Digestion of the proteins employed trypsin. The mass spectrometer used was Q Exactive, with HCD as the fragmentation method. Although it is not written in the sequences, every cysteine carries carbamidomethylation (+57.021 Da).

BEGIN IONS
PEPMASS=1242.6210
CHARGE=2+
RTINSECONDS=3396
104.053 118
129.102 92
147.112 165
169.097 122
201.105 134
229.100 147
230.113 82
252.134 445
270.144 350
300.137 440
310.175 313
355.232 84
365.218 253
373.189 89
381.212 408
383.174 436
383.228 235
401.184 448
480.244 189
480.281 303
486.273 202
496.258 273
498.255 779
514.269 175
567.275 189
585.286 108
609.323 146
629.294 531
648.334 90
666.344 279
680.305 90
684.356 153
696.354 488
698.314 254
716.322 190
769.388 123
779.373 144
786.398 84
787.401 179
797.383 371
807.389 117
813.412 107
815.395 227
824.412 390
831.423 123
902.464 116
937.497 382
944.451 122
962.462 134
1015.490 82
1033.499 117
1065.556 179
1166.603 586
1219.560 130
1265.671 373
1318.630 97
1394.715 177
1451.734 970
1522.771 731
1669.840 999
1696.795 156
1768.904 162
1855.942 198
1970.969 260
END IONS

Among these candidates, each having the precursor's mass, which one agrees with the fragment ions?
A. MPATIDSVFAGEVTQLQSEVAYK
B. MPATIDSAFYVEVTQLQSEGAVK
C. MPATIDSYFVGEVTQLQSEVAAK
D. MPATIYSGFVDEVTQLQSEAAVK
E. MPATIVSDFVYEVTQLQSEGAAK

The answer is A. Matched b and y ions per candidate: 29 for A, 10 for B, 10 for C, 6 for D and 10 for E.

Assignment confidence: 99%
Interpreted peaks:
mz,ion
1669.840,y15+
1451.734,y13+
498.255,internal PATID
1522.771,y14+
1166.603,y10+
629.294,b6+
696.354,y6+
401.184,b4+
252.134,internal PAT-H2O
300.137,b3+
383.174,b4-H2O+
381.212,y3+
824.412,y7+
937.497,y8+
1265.671,y11+
797.383,b8-H2O+
270.144,internal PAT
310.175,y2+
480.281,y4+
496.258,b5-H2O+
1970.969,y18+
698.314,b7-H2O+
383.228,internal PATI
815.395,b8+
486.273,a5+
1855.942,y17+
716.322,b7+
787.401,a8+
1065.556,y9+
1394.715,y12+
514.269,b5+
147.112,y1+
1768.904,y16+
229.100,b2+
609.323,y5+
962.462,b9+
201.105,a2+
1219.560,b12+
944.451,b9-H2O+
169.097,internal PA
104.053,M immonium
1033.499,b10+
807.389,y7-NH3+
585.286,internal PATIDS
1318.630,b13+
129.102,y1-H2O+
373.189,a4+
230.113,internal TQ
1015.490,b10-H2O+